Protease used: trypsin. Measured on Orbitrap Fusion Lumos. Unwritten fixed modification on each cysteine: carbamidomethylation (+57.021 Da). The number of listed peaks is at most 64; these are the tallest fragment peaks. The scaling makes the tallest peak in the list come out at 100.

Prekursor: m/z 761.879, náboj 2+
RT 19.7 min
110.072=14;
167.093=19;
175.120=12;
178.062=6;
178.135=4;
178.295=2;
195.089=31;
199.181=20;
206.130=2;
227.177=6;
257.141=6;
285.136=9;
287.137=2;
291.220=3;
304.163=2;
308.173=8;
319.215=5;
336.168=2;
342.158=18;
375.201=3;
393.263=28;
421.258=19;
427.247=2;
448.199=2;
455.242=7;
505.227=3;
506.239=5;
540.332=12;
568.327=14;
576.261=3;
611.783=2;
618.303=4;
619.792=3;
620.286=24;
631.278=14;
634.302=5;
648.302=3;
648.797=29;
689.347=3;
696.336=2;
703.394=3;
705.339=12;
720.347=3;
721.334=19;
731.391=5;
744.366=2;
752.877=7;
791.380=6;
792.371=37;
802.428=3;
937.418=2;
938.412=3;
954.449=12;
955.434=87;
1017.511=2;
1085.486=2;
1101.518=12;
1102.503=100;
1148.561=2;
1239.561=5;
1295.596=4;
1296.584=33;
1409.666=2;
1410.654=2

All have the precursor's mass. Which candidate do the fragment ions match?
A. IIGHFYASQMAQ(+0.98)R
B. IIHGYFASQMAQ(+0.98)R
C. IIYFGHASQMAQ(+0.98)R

It's A: IIGHFYASQMAQ(+0.98)R. Looking at matched b and y ions, we get 22 for A, 18 for B and 16 for C.

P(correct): 0.99
Assigned peaks: imm(H) (110.072), int GH-CO (167.093), y1 (175.120), int GH (195.089), a2 (199.181), b2 (227.177), int HF-CO (257.141), int HF (285.136), y2-NH3 (287.137), y2 (304.163), int IGH (308.173), int GHF (342.158), y3 (375.201), a4 (393.263), b4 (421.258), int HFY (448.199), int IGHF (455.242), y4 (506.239), a5 (540.332), b5 (568.327), y10 2+ (620.286), y5 (634.302), y11 2+ (648.797), y12-H2O 2+ (696.336), a6 (703.394), y12 2+ (705.339), y6 (721.334), b6 (731.391), precursor-H2O 2+ (752.877), y7 (792.371), b7 (802.428), y8-H2O (937.418), y8-NH3 (938.412), y8 (955.434), b9 (1017.511), y9-NH3 (1085.486), y9 (1102.503), b10 (1148.561), y10 (1239.561), y11 (1296.584), y12 (1409.666)